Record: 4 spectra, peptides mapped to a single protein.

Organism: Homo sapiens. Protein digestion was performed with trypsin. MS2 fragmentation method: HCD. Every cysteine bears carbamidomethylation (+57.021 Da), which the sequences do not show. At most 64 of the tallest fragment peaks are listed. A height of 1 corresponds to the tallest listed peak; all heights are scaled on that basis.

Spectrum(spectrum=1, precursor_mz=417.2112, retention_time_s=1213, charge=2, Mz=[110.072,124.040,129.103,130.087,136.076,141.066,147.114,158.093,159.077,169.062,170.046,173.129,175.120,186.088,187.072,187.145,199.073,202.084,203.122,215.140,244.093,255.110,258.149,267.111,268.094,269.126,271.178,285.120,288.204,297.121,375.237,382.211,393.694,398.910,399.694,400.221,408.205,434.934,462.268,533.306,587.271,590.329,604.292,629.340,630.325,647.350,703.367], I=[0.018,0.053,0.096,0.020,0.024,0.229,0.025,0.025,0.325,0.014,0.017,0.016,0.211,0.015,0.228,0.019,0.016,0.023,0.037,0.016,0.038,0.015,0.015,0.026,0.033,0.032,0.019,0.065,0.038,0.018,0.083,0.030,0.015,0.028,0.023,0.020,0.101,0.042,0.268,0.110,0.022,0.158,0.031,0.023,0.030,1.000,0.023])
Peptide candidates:
1) GEGGASSLR [99%]
Labelled peaks: 647.350 (y7), 159.077 (a2), 462.268 (y4), 187.072 (b2), 175.120 (y1), 590.329 (y6), 533.306 (y5), 408.205 (parent-H2O++), 375.237 (y3), 244.093 (b3), 288.204 (y2), 630.325 (y7-NH3), 158.093 (y1-NH3), 629.340 (y7-H2O), 271.178 (y2-NH3), 258.149 (y5-H2O++), 186.088 (internal-GGA), 169.062 (b2-H2O)

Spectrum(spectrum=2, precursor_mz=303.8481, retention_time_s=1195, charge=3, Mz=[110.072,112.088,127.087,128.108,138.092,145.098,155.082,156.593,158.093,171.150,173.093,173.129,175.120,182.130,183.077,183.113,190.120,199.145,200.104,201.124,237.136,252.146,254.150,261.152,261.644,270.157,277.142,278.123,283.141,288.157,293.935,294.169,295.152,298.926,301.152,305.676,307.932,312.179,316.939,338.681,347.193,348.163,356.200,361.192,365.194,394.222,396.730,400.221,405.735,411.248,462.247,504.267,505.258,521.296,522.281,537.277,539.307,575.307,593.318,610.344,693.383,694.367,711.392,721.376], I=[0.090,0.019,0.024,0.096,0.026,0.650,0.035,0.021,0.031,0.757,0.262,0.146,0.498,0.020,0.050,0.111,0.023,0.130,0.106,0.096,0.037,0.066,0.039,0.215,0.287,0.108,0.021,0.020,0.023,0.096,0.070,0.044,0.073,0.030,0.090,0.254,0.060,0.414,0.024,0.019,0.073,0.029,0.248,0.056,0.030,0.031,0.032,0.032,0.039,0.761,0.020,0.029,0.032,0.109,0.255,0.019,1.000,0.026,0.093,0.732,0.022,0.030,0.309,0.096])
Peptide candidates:
1) VVTAQVHR [99%]
Labelled peaks: 539.307 (y4), 411.248 (y3), 171.150 (a2), 610.344 (y5), 145.098 (internal-TA-CO), 175.120 (y1), 312.179 (y2), 711.392 (y6), 261.644 (y4-NH3++), 173.093 (internal-TA), 522.281 (y4-NH3), 305.676 (y5++), 356.200 (y6++), 173.129 (internal-VT-CO), 199.145 (b2), 183.113 (internal-VT-H2O), 521.296 (y4-H2O), 270.157 (y4++), 200.104 (internal-AQ), 201.124 (internal-VT), 593.318 (y5-NH3), 110.072 (H immonium), 301.152 (internal-TAQ), 347.193 (y6-H2O++), 295.152 (y2-NH3), 294.169 (y2-H2O), 405.735 (y7++), 237.136 (internal-VH), 155.082 (internal-TA-H2O), 400.221 (internal-VTAQ), 396.730 (y7-H2O++), 158.093 (y1-NH3), 394.222 (y3-NH3), 694.367 (y6-NH3), 365.194 (internal-QVH), 283.141 (internal-TAQ-H2O), 693.383 (y6-H2O), 156.593 (y2++), 112.088 (R-NH3 immonium)

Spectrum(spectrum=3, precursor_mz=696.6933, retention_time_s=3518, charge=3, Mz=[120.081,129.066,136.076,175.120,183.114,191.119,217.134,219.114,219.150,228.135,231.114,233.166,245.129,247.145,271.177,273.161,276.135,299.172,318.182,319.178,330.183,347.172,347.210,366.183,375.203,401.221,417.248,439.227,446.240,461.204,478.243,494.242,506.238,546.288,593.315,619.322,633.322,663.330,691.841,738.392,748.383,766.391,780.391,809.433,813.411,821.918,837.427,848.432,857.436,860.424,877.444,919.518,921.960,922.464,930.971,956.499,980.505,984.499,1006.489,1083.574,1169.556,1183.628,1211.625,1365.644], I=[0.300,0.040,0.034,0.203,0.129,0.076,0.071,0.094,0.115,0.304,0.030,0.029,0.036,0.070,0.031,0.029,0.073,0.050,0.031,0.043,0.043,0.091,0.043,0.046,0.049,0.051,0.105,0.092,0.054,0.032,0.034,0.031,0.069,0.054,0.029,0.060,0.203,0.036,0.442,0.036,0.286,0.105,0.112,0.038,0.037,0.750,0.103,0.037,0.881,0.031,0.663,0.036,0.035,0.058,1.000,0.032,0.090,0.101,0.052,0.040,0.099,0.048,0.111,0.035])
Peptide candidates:
1) GAVFAFLGRYEPFSEIER [99%]
Labelled peaks: 930.971 (y15++), 857.436 (y14++), 821.918 (y13++), 877.444 (y7), 691.841 (y11++), 228.135 (b3), 120.081 (F immonium), 748.383 (y12++), 633.322 (y5), 175.120 (y1), 219.150 (internal-VF-CO), 780.391 (y6), 1211.625 (b11), 417.248 (y3), 1169.556 (y9), 219.114 (internal-FA), 439.227 (y7++), 980.505 (y16++), 191.119 (internal-FA-CO), 217.134 (internal-PF-CO), 247.145 (internal-VF), 506.238 (internal-GRYE), 922.464 (y15-NH3++), 446.240 (b5), 546.288 (y4), 1006.489 (y8), 375.203 (b4), 1183.628 (a11), 366.183 (internal-FAF), 347.210 (a4), 129.066 (b2), 848.432 (y14-H2O++), 813.411 (y13-NH3++), 245.129 (internal-PF), 919.518 (b9), 663.330 (y10++), 921.960 (y15-H2O++), 1365.644 (y11-NH3), 136.076 (Y immonium), 461.204 (internal-EPFS), 860.424 (y7-NH3), 318.182 (internal-AVF), 593.315 (b6)

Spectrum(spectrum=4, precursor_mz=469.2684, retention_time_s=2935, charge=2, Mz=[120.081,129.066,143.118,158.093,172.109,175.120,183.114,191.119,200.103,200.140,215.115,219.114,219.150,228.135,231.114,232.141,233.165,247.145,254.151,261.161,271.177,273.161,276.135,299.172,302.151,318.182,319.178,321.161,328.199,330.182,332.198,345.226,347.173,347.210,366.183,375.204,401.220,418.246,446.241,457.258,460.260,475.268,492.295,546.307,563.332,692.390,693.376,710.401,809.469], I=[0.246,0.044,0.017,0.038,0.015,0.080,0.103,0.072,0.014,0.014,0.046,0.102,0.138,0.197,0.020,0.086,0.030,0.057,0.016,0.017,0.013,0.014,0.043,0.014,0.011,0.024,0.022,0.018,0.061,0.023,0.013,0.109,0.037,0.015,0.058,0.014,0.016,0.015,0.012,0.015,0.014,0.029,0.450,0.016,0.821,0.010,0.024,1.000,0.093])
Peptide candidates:
1) GAVFAFLGR [99%]
Labelled peaks: 710.401 (y6), 563.332 (y5), 492.295 (y4), 120.081 (F immonium), 228.135 (b3), 219.150 (internal-VF-CO), 345.226 (y3), 219.114 (internal-FA), 809.469 (y7), 232.141 (y2), 175.120 (y1), 191.119 (internal-FA-CO), 328.199 (y3-NH3), 366.183 (internal-FAF), 247.145 (internal-VF), 215.115 (y2-NH3), 129.066 (b2), 158.093 (y1-NH3), 233.165 (internal-FL-CO), 475.268 (y4-NH3), 318.182 (internal-AVF), 693.376 (y6-NH3), 261.161 (internal-FL), 546.307 (y5-NH3), 418.246 (a5), 347.210 (a4), 200.140 (a3), 375.204 (b4), 460.260 (parent-H2O++), 332.198 (internal-AFL), 446.241 (b5)

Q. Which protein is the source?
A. Kelch-like protein 34 (KLHL34, Q8N239).

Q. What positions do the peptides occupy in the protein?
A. VVTAQVHR (390-397), GEGGASSLR (486-494), GAVFAFLGR (526-534), GAVFAFLGRYEPFSEIER (526-543).

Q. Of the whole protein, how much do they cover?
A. Out of 644 residues, 35; that is 5%.